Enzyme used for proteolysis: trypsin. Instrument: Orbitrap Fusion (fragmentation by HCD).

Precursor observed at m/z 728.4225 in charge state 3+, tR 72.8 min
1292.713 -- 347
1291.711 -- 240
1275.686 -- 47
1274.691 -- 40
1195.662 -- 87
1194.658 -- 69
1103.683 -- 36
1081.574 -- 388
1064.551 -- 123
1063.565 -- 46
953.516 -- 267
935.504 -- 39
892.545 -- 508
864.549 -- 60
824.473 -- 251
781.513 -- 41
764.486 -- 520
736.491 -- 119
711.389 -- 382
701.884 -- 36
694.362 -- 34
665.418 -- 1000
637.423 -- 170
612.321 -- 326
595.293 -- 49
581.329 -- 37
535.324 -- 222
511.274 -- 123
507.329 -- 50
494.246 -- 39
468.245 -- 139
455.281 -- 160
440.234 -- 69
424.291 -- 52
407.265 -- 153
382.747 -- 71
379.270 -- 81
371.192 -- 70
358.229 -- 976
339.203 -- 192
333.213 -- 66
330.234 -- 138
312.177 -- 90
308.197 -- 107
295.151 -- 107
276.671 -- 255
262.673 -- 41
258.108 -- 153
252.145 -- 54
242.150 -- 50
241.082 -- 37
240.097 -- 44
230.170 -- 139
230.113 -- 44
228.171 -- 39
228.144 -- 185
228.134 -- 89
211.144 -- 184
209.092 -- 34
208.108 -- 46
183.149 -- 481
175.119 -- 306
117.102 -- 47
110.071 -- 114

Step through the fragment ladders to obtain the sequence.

Precursor m/z 728.4225 at 3+ works out to 2182.246 Da neutral mass.

For the y series, read from the C-terminus and start from water plus a proton (19.018):
y1 175.119: +156.101 = R
y2 312.177: +137.058 = H
y3 440.234: +128.057 = Q
y4 511.274: +71.040 = A
y5 612.321: +101.047 = T
y6 711.389: +99.068 = V
y7 824.473: +113.084 = L/I
y8 953.516: +129.043 = E
y9 1081.574: +128.058 = Q
y10 1194.658: +113.084 = L/I
y11 1291.711: +97.053 = P
From the end of the y ladder to the whole peptide (MH+): 891.54 = a gap, not read here

b ions, from the N-terminus, starting at a proton (1.007):
b1 358.229: +357.222 = Q with the terminal +229.16
b2 455.281: +97.052 = P
b4 665.418: +210.137 = a gap that could be L/I + P
b5 764.486: +99.068 = V
b6 892.545: +128.059 = Q

Together the steps give [+229.1629]-QP(210.137 Da)VQPLQELVTAQHR, with each open stretch written as its mass. L = Leu or Ile.

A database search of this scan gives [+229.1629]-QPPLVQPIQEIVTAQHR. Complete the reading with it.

210.137: PL, 210.137 by calculation
Its calculated mass is 2182.243 Da, and the precursor gives 2182.246.

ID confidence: 99%
Fragment assignments: 110.071 (Imm-H), 175.119 (y1), 183.149 (PL-CO internal), 211.144 (PL internal), 228.134 (VQ internal), 230.113 (QE-CO internal), 230.170 (intact tag), 240.097 (QE-H2O internal), 242.150 (IQ internal), 258.108 (QE internal), 295.151 (y2-NH3), 308.197 (PPL internal), 312.177 (y2), 330.234 (a1), 339.203 (QPI internal), 358.229 (b1), 371.192 (IQE internal), 407.265 (PPLV internal), 440.234 (y3), 455.281 (b2), 468.245 (PIQE internal), 494.246 (y4-NH3), 511.274 (y4), 535.324 (PPLVQ internal), 581.329 (PIQEI internal), 595.293 (y5-NH3), 612.321 (y5), 637.423 (a4), 665.418 (b4), 694.362 (y6-NH3), 711.389 (y6), 736.491 (a5), 764.486 (b5), 824.473 (y7), 864.549 (a6), 892.545 (b6), 935.504 (y8-H2O), 953.516 (y8), 1063.565 (y9-H2O), 1064.551 (y9-NH3), 1081.574 (y9), 1194.658 (y10), 1195.662 (y10 isotope), 1274.691 (y11-NH3), 1275.686 (y11-NH3 isotope), 1291.711 (y11), 1292.713 (y11 isotope)